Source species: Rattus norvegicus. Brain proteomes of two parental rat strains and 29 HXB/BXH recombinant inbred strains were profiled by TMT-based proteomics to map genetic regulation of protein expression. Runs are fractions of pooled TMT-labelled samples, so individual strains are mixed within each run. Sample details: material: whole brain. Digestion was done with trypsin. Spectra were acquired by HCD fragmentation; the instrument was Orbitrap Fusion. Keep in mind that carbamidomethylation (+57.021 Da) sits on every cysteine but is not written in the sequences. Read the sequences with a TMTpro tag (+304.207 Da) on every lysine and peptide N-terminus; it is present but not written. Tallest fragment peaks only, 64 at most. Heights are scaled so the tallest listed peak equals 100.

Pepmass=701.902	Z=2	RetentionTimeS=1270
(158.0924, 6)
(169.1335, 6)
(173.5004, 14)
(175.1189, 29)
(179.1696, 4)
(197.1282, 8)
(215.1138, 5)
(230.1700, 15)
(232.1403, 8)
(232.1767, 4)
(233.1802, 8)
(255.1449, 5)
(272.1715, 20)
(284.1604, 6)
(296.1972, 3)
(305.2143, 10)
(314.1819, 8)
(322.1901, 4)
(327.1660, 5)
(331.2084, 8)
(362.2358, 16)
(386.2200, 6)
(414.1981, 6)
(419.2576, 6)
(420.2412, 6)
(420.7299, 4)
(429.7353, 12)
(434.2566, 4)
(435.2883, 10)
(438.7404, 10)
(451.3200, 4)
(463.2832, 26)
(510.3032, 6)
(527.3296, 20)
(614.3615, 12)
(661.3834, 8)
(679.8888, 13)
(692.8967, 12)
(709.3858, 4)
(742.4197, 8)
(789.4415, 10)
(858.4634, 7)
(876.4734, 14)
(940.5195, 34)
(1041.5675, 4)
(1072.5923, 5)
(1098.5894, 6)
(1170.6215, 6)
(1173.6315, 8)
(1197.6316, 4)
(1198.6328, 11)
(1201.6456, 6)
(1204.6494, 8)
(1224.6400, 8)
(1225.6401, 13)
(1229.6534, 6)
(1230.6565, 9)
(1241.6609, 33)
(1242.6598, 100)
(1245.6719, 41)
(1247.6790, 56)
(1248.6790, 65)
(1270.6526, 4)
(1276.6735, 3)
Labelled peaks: y1 +R at 175.1189 | y2 +G at 232.1403 | y3 +V at 331.2084 | y5 +PV at 527.3296 | y6 +S at 614.3615 | y7 +Q at 742.4197 | y9 +PT at 940.5195 | y10 +T at 1041.5675 | b1 +G at 362.2358 | b2 +T at 463.2832 | b4 +PT at 661.3834 | b5 +Q at 789.4415 | b6 +S at 876.4734 | b8 +PV at 1072.5923 | y1-NH3 at 158.0924 | y2-NH3 at 215.1138 | y3-NH3 at 314.1819 | y5-NH3 at 510.3032 | b6-H2O at 858.4634 | a2 at 435.2883 | p-H2O^2 at 692.8967 | internal SPV at 284.1604 | internal PVV at 296.1972 | internal PTQ at 327.1660 | internal PTQS at 414.1981 | tag ion at 305.2143
Putative peptide: GTPTQSPVVGR - confident, 99%
Mods: only the fixed ones; Matched intensity: 34%; Cleavages seen: 8 of 10; Precursor neutral mass: 1401.789 Da; Residues whose order the peaks leave open: P3-T4, P7-V8